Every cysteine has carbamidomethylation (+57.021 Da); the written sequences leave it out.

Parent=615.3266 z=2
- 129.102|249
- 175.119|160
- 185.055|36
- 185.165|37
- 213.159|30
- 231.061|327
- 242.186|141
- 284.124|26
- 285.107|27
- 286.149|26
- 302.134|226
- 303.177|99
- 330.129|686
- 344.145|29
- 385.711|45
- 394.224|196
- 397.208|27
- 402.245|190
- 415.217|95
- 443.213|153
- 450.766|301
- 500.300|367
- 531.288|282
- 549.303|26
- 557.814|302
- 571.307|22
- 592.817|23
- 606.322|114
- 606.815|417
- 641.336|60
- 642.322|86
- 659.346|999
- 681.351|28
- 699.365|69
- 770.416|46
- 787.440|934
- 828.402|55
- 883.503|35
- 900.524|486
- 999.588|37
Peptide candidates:
  N(deam)DVLKQEVQR	confident, 99%
Molecular formula: C51H88N16O19 | Calculated mass: 1228.6412 Da | Precursor error: -2.0 ppm | Explained intensity: 94% | Backbone bonds with an ion: 9 of 9 | From protein: Sedoheptulokinase (SHPK, Q9UHJ6) | Organism: Homo sapiens | Observed mass: 1228.639 Da | Order not shown by the fragments: none
Marked peaks: 175.119: y1, 185.165: int(VL-CO), 213.159: int(VL), 231.061: b2, 242.186: int(LK), 286.149: y2-NH3, 302.134: a3, 303.177: y2, 330.129: b3, 385.711: y6-NH3++, 394.224: y6++, 402.245: y3, 415.217: a4, 443.213: b4, 450.766: y7++, 500.300: y8++, 531.288: y4, 549.303: y9-NH3++, 557.814: y9++, 571.307: b5, 606.322: p-H2O++, 606.815: p-NH3++, 641.336: y5-H2O, 642.322: y5-NH3, 659.346: y5, 681.351: b6-H2O, 699.365: b6, 770.416: y6-NH3, 787.440: y6, 828.402: b7, 883.503: y7-NH3, 900.524: y7, 999.588: y8

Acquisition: Material from Homo sapiens was analysed. The digest was prepared with trypsin. Which fragmentation method? HCD.